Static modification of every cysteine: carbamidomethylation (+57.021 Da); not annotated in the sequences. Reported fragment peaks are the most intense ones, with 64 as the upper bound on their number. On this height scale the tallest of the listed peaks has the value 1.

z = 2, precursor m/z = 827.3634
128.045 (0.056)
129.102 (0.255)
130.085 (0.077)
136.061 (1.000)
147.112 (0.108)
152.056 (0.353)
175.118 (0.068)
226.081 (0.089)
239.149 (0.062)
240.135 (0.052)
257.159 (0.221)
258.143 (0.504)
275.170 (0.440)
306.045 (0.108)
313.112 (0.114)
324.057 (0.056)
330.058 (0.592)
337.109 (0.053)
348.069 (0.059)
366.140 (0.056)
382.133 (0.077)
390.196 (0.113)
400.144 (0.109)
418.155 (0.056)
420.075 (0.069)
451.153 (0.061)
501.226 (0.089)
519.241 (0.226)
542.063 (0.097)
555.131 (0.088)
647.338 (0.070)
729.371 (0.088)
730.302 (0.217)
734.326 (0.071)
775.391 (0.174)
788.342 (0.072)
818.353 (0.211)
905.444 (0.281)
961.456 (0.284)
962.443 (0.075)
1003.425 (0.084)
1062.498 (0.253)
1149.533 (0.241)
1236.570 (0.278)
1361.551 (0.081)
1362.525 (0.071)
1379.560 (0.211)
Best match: EGSGSSSTGEQKEDQK (0.99)
PTMs: none
Error: -0.2 ppm
Intensity explained: 53%
Matched peaks: 147.11 y1, 275.17 y2, 390.20 y3, 519.24 y4, 647.34 y5, 775.39 y6, 961.46 y8, 1062.50 y9, 1149.53 y10, 1236.57 y11, 734.33 y14 2+, 418.16 b5, 1379.56 b14, 129.10 y1-H2O, 130.09 y1-NH3, 257.16 y2-H2O, 258.14 y2-NH3, 501.23 y4-H2O, 313.11 b4-H2O, 400.14 b5-H2O, 1361.55 b14-H2O, 1362.53 b14-NH3, 818.35 prec-H2O 2+

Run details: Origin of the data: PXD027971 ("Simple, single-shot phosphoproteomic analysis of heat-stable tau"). Species listed for the study: Macaca mulatta and Rattus norvegicus. Cleavage enzyme: trypsin. Which instrument? Q Exactive.